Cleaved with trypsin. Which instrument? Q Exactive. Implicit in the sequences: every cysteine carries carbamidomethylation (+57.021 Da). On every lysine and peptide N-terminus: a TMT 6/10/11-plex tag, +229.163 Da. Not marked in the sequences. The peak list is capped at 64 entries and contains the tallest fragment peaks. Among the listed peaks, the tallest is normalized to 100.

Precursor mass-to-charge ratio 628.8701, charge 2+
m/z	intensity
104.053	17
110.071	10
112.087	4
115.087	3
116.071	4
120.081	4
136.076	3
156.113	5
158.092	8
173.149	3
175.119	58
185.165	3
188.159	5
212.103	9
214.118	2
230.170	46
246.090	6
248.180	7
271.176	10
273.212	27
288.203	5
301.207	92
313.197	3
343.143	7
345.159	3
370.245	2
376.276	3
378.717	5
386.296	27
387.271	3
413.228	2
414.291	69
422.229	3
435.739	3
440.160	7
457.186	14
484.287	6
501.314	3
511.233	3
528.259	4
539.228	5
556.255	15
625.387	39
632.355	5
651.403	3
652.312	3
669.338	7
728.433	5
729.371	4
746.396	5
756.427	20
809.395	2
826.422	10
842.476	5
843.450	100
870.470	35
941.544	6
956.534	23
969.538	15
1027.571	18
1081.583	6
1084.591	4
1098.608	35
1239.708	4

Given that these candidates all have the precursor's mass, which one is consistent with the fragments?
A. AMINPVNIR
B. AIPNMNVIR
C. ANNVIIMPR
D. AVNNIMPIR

Answer: B

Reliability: 99%
Ion assignments:
imm(M): 104.05
imm(R-NH3): 112.09
y1-NH3: 158.09
y1: 175.12
internal-PN: 212.10
internal-NV: 214.12
whole tag: 230.17
internal-NM: 246.09
y2-NH3: 271.18
a1: 273.21
y2: 288.20
b1: 301.21
internal-PNM: 343.14
internal-MNV: 345.16
y3-NH3: 370.25
a2: 386.30
y3: 387.27
b2: 414.29
y7++: 422.23
internal-PNMN: 457.19
y4-NH3: 484.29
y4: 501.31
internal-PNMNV: 556.26
b4: 625.39
y5: 632.36
internal-PNMNVI: 669.34
a5: 728.43
y6-NH3: 729.37
y6: 746.40
b5: 756.43
y7-NH3: 826.42
a6: 842.48
y7: 843.45
b6: 870.47
a7: 941.54
y8: 956.53
b7: 969.54